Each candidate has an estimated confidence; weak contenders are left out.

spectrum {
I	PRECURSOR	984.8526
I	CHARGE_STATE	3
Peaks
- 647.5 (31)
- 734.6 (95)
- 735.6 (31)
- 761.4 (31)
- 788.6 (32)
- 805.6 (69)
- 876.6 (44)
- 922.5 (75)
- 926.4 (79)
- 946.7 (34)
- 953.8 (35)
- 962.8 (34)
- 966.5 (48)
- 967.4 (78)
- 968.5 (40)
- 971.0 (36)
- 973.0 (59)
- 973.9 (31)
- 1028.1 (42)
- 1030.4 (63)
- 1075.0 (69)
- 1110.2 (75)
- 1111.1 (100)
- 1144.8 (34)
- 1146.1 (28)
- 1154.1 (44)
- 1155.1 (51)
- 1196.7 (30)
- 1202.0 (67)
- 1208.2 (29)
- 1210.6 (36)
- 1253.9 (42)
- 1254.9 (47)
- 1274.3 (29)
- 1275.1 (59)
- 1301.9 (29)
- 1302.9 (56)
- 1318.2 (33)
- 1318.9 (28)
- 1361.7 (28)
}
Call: LTAFELVHDNIPAVLVADSAAASLQSSGR
Reliability: 0.90
Close rivals: none close
Monoisotopic mass: 2951.5352 Da
Precursor error: +0.2 ppm
Share of listed intensity explained: 35%
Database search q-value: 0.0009
Order not shown by the fragments: L1-I11, P12-V14, L15-A20, S27-R29
Assigned peaks: 647.5 -> y6 | 734.6 -> y7 +S | 805.6 -> y8 +A | 876.6 -> y9 +A | 1253.9 -> b11 | 761.4 -> b14^2+ +PAV | 1075.0 -> b21^2+ | 1110.2 -> b22^2+ +A | 1154.1 -> b23^2+ +S | 1210.6 -> b24^2+ +L | 1274.3 -> b25^2+ +Q | 1318.2 -> b26^2+ +S | 1301.9 -> y14-H2O | 735.6 -> y7 isotope

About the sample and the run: Species: Selaginella moellendorffii. Sample details: run type: fraction series; material: green tissue; extract: native protein extract, size exclusion chromatography; fraction: SEC fraction 12. Protease for the digest: trypsin. Mass spectrometer: Orbitrap Fusion Lumos. Fragment masses are of low resolution, good to about 0.5 m/z.